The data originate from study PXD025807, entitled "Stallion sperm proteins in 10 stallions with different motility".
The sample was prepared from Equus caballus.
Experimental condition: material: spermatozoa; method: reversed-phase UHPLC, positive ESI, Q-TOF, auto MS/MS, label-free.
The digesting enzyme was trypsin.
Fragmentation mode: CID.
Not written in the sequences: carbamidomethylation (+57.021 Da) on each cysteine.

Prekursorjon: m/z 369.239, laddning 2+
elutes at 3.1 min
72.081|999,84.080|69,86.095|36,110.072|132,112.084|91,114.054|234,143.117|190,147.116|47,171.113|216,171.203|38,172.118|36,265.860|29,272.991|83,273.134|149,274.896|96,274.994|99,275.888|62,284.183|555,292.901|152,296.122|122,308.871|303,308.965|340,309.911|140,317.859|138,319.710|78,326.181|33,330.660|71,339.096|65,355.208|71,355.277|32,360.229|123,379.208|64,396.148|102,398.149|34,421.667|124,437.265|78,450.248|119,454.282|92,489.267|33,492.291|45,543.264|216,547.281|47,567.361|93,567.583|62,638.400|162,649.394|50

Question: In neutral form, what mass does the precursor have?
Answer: With 1.00728 as the proton mass, (m/z − 1.00728) × 2 = 736.463 Da.

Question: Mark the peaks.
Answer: imm. V (72.081); imm. K-NH3 (84.080); imm. L/I (86.095); imm. H (110.072); a2 (143.117); b2 (171.113); b2 isotope (172.118); y5++ (284.183); y3 (355.208); precursor-H2O++ (360.229); y4 (454.282); y5 (567.361); y6 (638.400)

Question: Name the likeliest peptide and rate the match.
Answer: VALVAHK (highly likely)

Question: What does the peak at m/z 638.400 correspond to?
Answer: m/z 638.400, ion y6, the last 6 residues (ALVAHK), charge 1+.